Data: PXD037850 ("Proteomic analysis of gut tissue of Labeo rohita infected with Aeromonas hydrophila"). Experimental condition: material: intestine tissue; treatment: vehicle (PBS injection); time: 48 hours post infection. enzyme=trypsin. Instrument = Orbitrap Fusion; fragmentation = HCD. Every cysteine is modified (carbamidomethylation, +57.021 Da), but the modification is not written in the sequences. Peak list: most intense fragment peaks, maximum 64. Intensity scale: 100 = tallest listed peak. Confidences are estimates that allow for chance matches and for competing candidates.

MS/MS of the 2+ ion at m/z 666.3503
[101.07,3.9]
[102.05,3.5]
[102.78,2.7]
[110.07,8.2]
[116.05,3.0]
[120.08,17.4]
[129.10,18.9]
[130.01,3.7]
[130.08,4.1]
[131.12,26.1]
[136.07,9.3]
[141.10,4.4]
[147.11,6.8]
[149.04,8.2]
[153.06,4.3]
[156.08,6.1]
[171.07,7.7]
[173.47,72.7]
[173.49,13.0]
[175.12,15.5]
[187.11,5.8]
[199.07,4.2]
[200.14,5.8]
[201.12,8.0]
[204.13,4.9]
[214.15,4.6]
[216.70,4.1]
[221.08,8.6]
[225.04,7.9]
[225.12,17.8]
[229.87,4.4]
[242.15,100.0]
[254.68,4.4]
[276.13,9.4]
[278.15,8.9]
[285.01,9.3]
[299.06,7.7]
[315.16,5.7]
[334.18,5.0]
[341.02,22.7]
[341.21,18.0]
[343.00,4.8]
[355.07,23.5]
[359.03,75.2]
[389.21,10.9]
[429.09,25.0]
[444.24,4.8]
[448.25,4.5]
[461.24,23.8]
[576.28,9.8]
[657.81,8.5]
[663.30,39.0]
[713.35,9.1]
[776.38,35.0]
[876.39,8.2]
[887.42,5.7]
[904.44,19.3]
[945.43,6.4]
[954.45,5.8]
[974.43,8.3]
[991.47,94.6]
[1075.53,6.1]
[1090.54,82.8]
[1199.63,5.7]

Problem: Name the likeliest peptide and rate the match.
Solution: LQVSQLSDAQSR
Certainty: 99%
Other possibilities: -

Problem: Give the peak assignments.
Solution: 101.07 [Imm-Q], 175.12 [y1], 187.11 [internal-VS], 201.12 [internal-LS], 214.15 [a2], 225.12 [b2-NH3], 242.15 [b2], 315.16 [internal-QVS], 341.21 [b3], 461.24 [y4], 663.30 [y6], 776.38 [y7], 887.42 [y8-NH3], 904.44 [y8], 991.47 [y9], 1090.54 [y10]

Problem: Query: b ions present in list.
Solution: b2 and b3.

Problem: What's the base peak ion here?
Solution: What appears at m/z 242.15 is b2, namely the first 2 residues (LQ), charge 1+.

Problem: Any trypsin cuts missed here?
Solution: Missed sites: 0.